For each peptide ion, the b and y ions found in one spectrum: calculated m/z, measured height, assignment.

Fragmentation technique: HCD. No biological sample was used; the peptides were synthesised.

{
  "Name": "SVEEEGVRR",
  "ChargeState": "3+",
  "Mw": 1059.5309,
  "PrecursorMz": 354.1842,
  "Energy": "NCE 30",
  "Mz": [175.12, 187.11, 244.16, 308.68, 331.22, 373.20, 437.72, 487.26, 616.35],
  "h": [20, 8, 16, 14, 1, 23, 100, 9, 2],
  "ion": ["y1", "b2", "y4^2+", "y5^2+", "y2", "y6^2+", "y7^2+", "y8^2+", "y5"]
}

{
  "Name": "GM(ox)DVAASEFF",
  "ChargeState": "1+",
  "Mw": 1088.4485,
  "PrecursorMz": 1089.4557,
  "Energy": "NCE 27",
  "Mz": [166.09, 205.06, 313.15, 320.09, 419.16, 442.20, 490.20, 529.23, 561.23, 648.27, 671.30, 770.37, 777.31, 924.38],
  "h": [7, 23, 46, 97, 51, 8, 75, 9, 100, 40, 10, 3, 60, 34],
  "ion": ["y1", "b2", "y2", "b3", "b4", "y3", "b5", "y4", "b6", "b7", "y6", "y7", "b8", "b9"]
}

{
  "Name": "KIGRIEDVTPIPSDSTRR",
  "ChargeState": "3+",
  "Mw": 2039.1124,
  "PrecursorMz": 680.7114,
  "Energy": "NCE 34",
  "Mz": [175.12, 242.19, 260.15, 317.67, 406.73, 409.71, 456.27, 466.25, 506.79, 514.78, 519.30, 555.32, 565.30, 611.86, 614.84, 634.33, 672.35, 697.44, 721.36, 736.87, 793.41, 812.46, 818.41, 899.97, 911.53, 931.50, 933.51, 1012.58, 1028.55, 1222.72],
  "h": [54, 3, 36, 3, 20, 100, 14, 3, 24, 36, 14, 36, 7, 9, 23, 2, 6, 6, 7, 3, 5, 38, 64, 5, 11, 3, 5, 25, 10, 8],
  "ion": ["y1", "b2", "y4^2+", "y5^2+", "b7^2+", "y7^2+", "b8^2+", "y8^2+", "b9^2+", "y9^2+", "y4", "b10^2+", "y10^2+", "b11^2+", "y11^2+", "y5", "y12^2+", "b6", "y6", "y13^2+", "y14^2+", "b7", "y7", "y16^2+", "b8", "y8", "b17^2+", "b9", "y9", "b11"]
}

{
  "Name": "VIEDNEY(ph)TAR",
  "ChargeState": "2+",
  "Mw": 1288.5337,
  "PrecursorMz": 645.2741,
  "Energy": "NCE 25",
  "Mz": [175.12, 213.16, 246.16, 342.20, 347.20, 417.16, 457.23, 539.20, 571.27, 590.23, 595.74, 700.31, 719.28, 833.32, 948.35, 1077.39, 1190.47],
  "h": [4, 52, 4, 10, 7, 3, 4, 24, 2, 19, 22, 2, 11, 19, 48, 100, 5],
  "ion": ["y1", "b2", "y2", "b3", "y3", "y6^2+", "b4", "y8^2+", "b5", "y4", "y9^2+", "b6", "y5", "y6", "y7", "y8", "y9"]
}

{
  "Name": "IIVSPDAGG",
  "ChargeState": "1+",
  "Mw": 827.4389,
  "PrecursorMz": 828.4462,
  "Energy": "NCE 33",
  "Mz": [133.06, 204.10, 227.18, 319.12, 326.24, 413.28, 416.18, 503.21, 602.28, 696.39],
  "h": [2, 5, 42, 6, 14, 9, 100, 38, 2, 2],
  "ion": ["y2", "y3", "b2", "y4", "b3", "b4", "y5", "y6", "y7", "b7"]
}

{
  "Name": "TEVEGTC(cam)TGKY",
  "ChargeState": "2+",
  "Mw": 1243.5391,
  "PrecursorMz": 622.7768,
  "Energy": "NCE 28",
  "Mz": [182.08, 231.10, 330.17, 367.20, 507.73, 532.24, 628.28, 786.35, 915.39, 1014.46, 1063.47],
  "h": [38, 100, 19, 8, 12, 22, 8, 52, 66, 95, 18],
  "ion": ["y1", "b2", "b3", "y3", "y9^2+", "b10^2+", "y5", "y7", "y8", "y9", "b10"]
}

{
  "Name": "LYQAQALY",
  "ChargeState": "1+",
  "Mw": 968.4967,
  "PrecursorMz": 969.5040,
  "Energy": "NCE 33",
  "Mz": [182.08, 277.15, 295.17, 366.20, 405.21, 476.25, 494.26, 604.31, 675.35, 788.43],
  "h": [8, 45, 14, 4, 100, 72, 12, 17, 39, 3],
  "ion": ["y1", "b2", "y2", "y3", "b3", "b4", "y4", "b5", "b6", "b7"]
}